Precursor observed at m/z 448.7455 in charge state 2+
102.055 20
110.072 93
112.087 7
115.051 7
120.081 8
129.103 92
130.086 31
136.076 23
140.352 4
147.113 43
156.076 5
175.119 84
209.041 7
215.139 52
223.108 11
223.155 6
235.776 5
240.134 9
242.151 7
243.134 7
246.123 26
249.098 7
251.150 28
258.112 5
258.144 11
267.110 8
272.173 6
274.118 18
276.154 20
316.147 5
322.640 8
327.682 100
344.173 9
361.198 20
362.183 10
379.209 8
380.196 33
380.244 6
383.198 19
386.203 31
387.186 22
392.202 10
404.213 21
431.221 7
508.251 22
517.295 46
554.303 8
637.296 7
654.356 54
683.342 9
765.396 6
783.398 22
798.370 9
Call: LEHLQEK
Match confidence: moderate, 65%
Other candidates: IEHLQEK - very low, 30%
I/L variants: identical fragment masses.
Peak annotations for the first candidate: 147.113 -> y1, 276.154 -> y2, 404.213 -> y3, 517.295 -> y4, 654.356 -> y5, 327.682 -> y5^2+, 783.398 -> y6, 392.202 -> y6^2+, 243.134 -> b2, 380.196 -> b3, 129.103 -> y1-H2O, 130.086 -> y1-NH3, 258.144 -> y2-H2O, 386.203 -> y3-H2O, 387.186 -> y3-NH3, 383.198 -> y6-H2O^2+, 362.183 -> b3-H2O, 215.139 -> a2, 223.155 -> internal HL-CO, 242.151 -> internal LQ, 249.098 -> internal EH-H2O, 251.150 -> internal HL, 267.110 -> internal EH, 379.209 -> internal HLQ, 508.251 -> internal EHLQ, 102.055 -> E immonium, 110.072 -> H immonium

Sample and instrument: Species: Homo sapiens. Protease used: trypsin. Data acquired on Q Exactive HF.